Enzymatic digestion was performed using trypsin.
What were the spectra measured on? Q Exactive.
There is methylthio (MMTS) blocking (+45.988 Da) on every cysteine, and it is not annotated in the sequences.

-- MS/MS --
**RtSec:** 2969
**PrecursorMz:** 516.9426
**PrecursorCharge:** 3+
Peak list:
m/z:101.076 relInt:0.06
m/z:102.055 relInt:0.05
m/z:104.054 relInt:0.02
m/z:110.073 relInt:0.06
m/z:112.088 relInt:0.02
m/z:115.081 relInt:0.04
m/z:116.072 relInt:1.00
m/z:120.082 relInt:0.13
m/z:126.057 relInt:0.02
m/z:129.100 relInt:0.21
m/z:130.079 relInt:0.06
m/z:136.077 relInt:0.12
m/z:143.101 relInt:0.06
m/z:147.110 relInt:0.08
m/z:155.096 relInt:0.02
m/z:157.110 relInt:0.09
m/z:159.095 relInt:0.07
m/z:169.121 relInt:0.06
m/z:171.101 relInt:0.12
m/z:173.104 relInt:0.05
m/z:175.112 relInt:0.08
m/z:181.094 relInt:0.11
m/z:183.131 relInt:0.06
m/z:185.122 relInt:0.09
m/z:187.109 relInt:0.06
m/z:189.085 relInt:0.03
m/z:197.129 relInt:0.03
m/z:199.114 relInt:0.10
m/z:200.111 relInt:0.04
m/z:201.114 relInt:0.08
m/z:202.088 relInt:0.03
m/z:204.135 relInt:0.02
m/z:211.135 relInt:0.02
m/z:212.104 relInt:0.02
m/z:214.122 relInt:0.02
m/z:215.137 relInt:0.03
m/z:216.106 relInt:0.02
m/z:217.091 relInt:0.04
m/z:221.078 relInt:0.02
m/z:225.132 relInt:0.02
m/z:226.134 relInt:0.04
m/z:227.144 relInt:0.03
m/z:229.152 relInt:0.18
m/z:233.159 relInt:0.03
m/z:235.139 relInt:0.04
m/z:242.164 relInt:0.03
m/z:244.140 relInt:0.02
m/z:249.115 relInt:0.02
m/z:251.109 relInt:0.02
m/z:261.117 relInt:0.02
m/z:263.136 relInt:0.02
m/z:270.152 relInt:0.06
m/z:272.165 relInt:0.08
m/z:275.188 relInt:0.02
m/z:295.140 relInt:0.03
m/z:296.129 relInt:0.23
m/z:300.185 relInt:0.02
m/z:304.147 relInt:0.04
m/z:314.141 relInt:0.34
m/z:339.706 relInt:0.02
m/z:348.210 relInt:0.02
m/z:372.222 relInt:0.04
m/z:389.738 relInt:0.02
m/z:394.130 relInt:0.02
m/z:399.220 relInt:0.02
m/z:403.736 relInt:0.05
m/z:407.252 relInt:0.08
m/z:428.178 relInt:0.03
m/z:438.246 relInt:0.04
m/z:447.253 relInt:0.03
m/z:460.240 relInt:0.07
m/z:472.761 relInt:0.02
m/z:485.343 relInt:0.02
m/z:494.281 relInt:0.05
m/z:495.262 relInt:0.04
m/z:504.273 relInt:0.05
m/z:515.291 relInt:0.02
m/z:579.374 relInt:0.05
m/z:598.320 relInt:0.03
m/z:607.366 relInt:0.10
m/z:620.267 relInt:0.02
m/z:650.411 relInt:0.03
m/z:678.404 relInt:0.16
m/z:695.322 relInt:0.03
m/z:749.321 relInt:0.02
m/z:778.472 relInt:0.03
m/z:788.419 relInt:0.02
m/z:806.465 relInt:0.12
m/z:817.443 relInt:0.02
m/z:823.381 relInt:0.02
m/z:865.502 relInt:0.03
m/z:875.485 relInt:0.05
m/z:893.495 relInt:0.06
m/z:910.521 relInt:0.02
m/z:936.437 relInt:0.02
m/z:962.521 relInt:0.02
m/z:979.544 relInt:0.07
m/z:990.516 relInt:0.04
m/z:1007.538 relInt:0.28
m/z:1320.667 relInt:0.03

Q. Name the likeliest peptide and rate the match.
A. RIHSLAQSNPTDIP (0.99)

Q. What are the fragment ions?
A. 116.072 [y1+] | 1007.538 [b9+] | 229.152 [y2+] | 678.404 [b6+] | 806.465 [b7+] | 607.366 [b5+] | 407.252 [b3+] | 979.544 [a9+] | 110.073 [imm. H] | 893.495 [b8+] | 494.281 [b4+] | 875.485 [b8-H2O+] | 504.273 [b9++] | 403.736 [b7++] | 579.374 [a5+] | 438.246 [b8-H2O++] | 990.516 [b9-NH3+] | 495.262 [b9-H2O++] | 1320.667 [b12+] | 650.411 [a6+] | 778.472 [a7+] | 447.253 [b8++] | 865.502 [a8+] | 428.178 [internal-NPTD] | 339.706 [b6++] | 112.088 [imm. R-NH3]

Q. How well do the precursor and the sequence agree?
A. With a calculated m/z of 516.9425, the error comes to +0.2 ppm.

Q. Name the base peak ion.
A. The ion y1+ accounts for m/z 116.072: the last residue (P), charge 1+.